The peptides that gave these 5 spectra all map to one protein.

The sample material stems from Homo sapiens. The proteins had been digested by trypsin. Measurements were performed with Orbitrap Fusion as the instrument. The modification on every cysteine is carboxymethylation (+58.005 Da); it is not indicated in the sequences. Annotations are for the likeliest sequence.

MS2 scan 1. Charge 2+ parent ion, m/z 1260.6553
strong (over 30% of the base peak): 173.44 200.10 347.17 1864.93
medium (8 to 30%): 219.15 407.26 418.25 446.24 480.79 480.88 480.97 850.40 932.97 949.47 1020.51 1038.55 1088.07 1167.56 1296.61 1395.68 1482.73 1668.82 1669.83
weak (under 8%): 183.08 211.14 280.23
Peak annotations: 183.08: b2-NH3, 200.10: b2, 211.14: int. PL, 347.17: b3, 407.26: int. VPLP, 418.25: a4, 446.24: b4, 850.40: y8, 932.97: y18++, 949.47: y9, 1020.51: y10, 1167.56: y11, 1296.61: y12, 1395.68: y13, 1482.73: y14, 1668.82: y16, 1669.83: y16 iso1, 1864.93: y18
Call: AQFVPLPVSVSVEFAVAATDCIAK
Estimated probability: 99%
Competing matches: none

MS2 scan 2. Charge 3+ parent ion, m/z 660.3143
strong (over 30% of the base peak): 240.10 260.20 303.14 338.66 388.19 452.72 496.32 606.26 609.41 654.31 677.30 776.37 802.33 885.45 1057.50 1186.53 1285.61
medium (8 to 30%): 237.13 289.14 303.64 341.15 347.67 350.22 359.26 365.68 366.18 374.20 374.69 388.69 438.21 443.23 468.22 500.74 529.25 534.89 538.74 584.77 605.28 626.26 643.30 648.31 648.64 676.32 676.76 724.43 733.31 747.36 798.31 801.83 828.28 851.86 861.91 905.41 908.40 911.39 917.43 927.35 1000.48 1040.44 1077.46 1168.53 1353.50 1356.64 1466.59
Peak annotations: 237.13: int. HV, 240.10: b2-NH3, 260.20: y2, 303.14: b5-H2O++, 338.66: b6-H2O++, 341.15: b3-NH3, 347.67: b6++, 350.22: int. IHV, 359.26: y3, 366.18: int. DIH, 388.19: b7-H2O++, 388.69: b7-NH3++, 438.21: int. TQHA, 443.23: y7++, 452.72: b8-H2O++, 468.22: b4-H2O, 496.32: y4, 500.74: y8++, 529.25: y9++, 538.74: b10-H2O++, 584.77: y10-H2O++, 605.28: b5-H2O, 606.26: b5-NH3, 609.41: y5, 654.31: precursor-H2O+++, 676.32: b6-H2O, 676.76: b12-H2O++, 677.30: b6-NH3, 724.43: y6, 733.31: b13-H2O++, 747.36: y13++, 776.37: b7-NH3, 801.83: b14-H2O++, 802.33: b14-NH3++, 851.86: b15-NH3++, 861.91: y15++, 885.45: y7, 905.41: b8-NH3, 908.40: b16-NH3++, 917.43: y16-NH3++, 1000.48: y8, 1057.50: y9, 1077.46: b10-NH3, 1168.53: y10-H2O, 1186.53: y10, 1285.61: y11, 1353.50: b12-NH3, 1356.64: y12, 1466.59: b13-NH3
Call: QQTQHAVEGDCDIHVLK
Estimated probability: 99%
Competing matches: none

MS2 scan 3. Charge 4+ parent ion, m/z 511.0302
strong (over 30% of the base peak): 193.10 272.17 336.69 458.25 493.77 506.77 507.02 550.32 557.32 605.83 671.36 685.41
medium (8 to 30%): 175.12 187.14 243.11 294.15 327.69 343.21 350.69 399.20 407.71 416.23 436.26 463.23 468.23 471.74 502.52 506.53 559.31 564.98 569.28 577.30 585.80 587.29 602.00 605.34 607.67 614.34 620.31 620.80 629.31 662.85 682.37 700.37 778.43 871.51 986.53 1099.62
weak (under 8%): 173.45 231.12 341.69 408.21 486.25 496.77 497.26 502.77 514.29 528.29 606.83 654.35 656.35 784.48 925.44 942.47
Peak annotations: 175.12: y1, 193.10: a2, 243.11: int. NQ, 272.17: y2, 294.15: b5++, 341.69: b6-H2O++, 343.21: y5++, 350.69: b6++, 399.20: b7-NH3++, 407.71: b7++, 436.26: y7++, 458.25: y3, 463.23: b8-NH3++, 468.23: b4-H2O, 471.74: b8++, 486.25: b4, 493.77: y8++, 496.77: y16++++, 506.53: precursor-H2O++++, 506.77: precursor-NH3++++, 507.02: precursor-NH3++++ iso1, 528.29: b9++, 550.32: y9++, 557.32: y4, 564.98: y14+++, 569.28: b5-H2O, 585.80: b10++, 587.29: b5, 605.34: y10-H2O++, 605.83: y10-NH3++, 607.67: y15+++, 614.34: y10++, 620.31: b11-H2O++, 620.80: b11-NH3++, 629.31: b11++, 662.85: y11-NH3++, 671.36: y11++, 682.37: b6-H2O, 685.41: y5, 700.37: b6, 778.43: y13++, 784.48: y6, 871.51: y7, 925.44: b8-NH3, 942.47: b8, 986.53: y8, 1099.62: y9
Call: GYKHTLNQIDSVKVWPR
Estimated probability: 99%
Competing matches: none

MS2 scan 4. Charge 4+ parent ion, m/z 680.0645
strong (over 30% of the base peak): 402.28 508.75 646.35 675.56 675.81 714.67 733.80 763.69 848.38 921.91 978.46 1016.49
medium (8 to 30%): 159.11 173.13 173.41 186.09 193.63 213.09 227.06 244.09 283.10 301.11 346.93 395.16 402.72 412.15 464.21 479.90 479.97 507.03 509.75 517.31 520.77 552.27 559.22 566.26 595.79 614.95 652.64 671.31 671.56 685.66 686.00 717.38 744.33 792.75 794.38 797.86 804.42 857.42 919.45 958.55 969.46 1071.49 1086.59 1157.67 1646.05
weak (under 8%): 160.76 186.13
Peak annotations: 186.09: int. GQ, 213.09: int. PD, 227.06: b2-NH3, 244.09: b2, 283.10: b3-H2O, 301.11: b3, 402.28: y3, 402.72: y7++, 412.15: b4-NH3, 508.75: y9++, 517.31: y4, 552.27: y10++, 559.22: b5-NH3, 595.79: y11++, 614.95: y16+++, 646.35: y5, 652.64: y17+++, 675.56: precursor-H2O++++, 675.81: precursor-NH3++++, 685.66: y18+++, 686.00: y18+++ iso1, 714.67: y19+++, 717.38: y6, 733.80: y13++, 744.33: b7-H2O, 763.69: y20+++, 797.86: y14++, 804.42: y7, 848.38: y15++, 857.42: b8-H2O, 919.45: y8, 921.91: y16++, 969.46: y17-H2O++, 978.46: y17++, 1016.49: y9, 1071.49: y19++
Call: QDGQFSVLFTKCDSSPDSAEDVRK
Estimated probability: 99%
Competing matches: none

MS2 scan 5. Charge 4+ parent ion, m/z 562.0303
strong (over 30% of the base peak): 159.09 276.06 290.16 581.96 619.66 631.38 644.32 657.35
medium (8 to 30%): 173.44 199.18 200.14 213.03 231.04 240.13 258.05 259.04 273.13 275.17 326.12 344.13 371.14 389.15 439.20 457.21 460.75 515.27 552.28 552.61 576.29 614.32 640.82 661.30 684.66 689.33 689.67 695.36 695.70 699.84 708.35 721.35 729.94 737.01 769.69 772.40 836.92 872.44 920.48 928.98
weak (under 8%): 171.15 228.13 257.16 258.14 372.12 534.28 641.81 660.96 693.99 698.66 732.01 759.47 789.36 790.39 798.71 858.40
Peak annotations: 200.14: int. NL-CO, 228.13: int. NL, 257.16: y2-H2O, 258.05: b2-H2O, 258.14: y2-NH3, 259.04: b2-NH3, 275.17: y2, 276.06: b2, 371.14: b3-H2O, 372.12: b3-NH3, 389.15: b3, 460.75: y8++, 515.27: y13+++, 534.28: y9++, 581.96: y15+++, 619.66: y16+++, 631.38: y6, 644.32: y11++, 657.35: y17+++, 695.36: y18+++, 695.70: y18+++ iso1, 699.84: y12-NH3++, 708.35: y12++, 759.47: y7, 772.40: y13++, 836.92: y14++, 872.44: y15++, 920.48: y8, 928.98: y16++
Call: CNLLAEKQYGFCKGSVIQK
Estimated probability: 99%
Competing matches: none

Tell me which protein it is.
Alpha-2-HS-glycoprotein (AHSG, P12763, Bos taurus).

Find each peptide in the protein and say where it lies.
GYKHTLNQIDSVKVWPR (55-71), QQTQHAVEGDCDIHVLK (104-120), QDGQFSVLFTKCDSSPDSAEDVRK (121-144), AQFVPLPVSVSVEFAVAATDCIAK (188-211), CNLLAEKQYGFCKGSVIQK (219-237).

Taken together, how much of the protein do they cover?
28%, that is 101 of 359 residues.